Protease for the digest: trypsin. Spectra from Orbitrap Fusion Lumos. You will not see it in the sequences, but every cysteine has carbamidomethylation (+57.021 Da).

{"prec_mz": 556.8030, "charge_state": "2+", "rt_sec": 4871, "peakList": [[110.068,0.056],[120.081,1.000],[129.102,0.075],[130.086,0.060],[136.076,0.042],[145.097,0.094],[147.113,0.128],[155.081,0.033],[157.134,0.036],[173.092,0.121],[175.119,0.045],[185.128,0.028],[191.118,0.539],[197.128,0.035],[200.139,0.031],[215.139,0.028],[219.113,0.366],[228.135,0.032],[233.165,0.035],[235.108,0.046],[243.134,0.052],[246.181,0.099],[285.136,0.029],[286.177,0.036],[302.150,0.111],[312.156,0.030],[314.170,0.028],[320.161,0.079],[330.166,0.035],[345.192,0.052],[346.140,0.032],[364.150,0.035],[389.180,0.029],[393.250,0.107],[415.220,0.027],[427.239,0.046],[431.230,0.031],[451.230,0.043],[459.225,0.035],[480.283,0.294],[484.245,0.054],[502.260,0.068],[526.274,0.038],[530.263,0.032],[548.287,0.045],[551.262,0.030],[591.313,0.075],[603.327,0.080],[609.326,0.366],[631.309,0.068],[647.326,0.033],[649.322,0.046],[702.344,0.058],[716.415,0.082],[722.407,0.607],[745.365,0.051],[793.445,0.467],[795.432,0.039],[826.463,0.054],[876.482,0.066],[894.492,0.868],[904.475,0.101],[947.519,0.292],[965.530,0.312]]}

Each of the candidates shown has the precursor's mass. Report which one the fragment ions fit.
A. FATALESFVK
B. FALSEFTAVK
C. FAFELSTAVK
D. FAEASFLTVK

The peptide is FATALESFVK (A). The b and y ions that match come to 11 for A, 5 for B, 5 for C and 5 for D.

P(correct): 99%
Identified fragments: 120.081 imm. F | 129.102 y1-H2O | 130.086 y1-NH3 | 145.097 int AT-CO | 147.113 y1 | 155.081 int AT-H2O | 157.134 int AL-CO | 173.092 int AT | 185.128 int AL | 191.118 a2 | 215.139 int LE-CO | 219.113 b2 | 235.108 int SF | 243.134 int LE | 246.181 y2 | 286.177 int TAL | 302.150 b3-H2O | 312.156 int LES-H2O | 314.170 int ALE | 320.161 b3 | 330.166 int LES | 346.140 int ESF-H2O | 364.150 int ESF | 393.250 y3 | 415.220 int TALE | 480.283 y4 | 548.287 parent-NH3^2+ | 591.313 y5-H2O | 609.326 y5 | 702.344 b7-H2O | 722.407 y6 | 793.445 y7 | 876.482 y8-H2O | 894.492 y8 | 947.519 y9-H2O | 965.530 y9